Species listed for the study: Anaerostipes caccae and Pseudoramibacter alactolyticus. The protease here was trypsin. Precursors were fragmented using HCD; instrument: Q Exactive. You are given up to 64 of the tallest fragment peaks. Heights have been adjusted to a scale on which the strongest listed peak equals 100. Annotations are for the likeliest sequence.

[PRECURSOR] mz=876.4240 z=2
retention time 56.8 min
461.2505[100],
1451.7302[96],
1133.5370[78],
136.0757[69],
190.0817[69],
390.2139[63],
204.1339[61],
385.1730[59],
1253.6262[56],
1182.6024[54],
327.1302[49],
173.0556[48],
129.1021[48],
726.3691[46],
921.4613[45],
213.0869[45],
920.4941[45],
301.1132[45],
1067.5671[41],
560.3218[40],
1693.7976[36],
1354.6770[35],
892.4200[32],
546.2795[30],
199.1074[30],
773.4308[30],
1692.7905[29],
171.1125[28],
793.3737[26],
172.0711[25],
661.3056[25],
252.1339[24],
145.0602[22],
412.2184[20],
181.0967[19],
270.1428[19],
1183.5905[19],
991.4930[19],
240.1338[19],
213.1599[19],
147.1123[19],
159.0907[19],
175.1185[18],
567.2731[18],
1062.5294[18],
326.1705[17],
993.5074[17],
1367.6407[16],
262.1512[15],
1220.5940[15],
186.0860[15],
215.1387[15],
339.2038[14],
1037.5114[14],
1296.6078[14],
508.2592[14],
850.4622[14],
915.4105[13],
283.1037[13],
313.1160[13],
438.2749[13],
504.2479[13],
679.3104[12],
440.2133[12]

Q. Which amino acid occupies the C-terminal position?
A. That is lysine (K).

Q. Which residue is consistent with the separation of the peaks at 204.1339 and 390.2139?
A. It works out to 186.0800, which fits tryptophan (W) (residue mass 186.0793).

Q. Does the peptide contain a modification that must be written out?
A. No, none.

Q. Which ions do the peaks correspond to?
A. {"147.1123": "y1", "204.1339": "y2", "390.2139": "y3", "461.2505": "y4", "560.3218": "y5", "773.4308": "y7", "920.4941": "y8", "1067.5671": "y9", "1182.6024": "y10", "1253.6262": "y11", "1354.6770": "y12", "1451.7302": "y13", "726.3691": "y13²⁺", "173.0556": "b2", "301.1132": "b3", "129.1021": "y1-H2O", "283.1037": "b3-H2O", "145.0602": "a2", "171.1125": "internal-VA", "181.0967": "internal-PT-H2O", "186.0860": "internal-GQ", "199.1074": "internal-PT", "252.1339": "internal-PTA-H2O", "270.1428": "internal-PTA", "385.1730": "internal-PTAD", "679.3104": "internal-PTADFF", "159.0907": "W immonium"}

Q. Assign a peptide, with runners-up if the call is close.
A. DGQPTADFFNVVAWGK [very high]

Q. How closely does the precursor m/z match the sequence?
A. From the calculated m/z, 876.4230, an error of +1.1 ppm follows.

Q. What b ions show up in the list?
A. b2 and b3.

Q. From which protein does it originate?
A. Single-stranded DNA-binding protein (HMP0721_1845, E6MIL0, Pseudoramibacter alactolyticus), residues 39 to 54.

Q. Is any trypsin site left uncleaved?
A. Count: 0.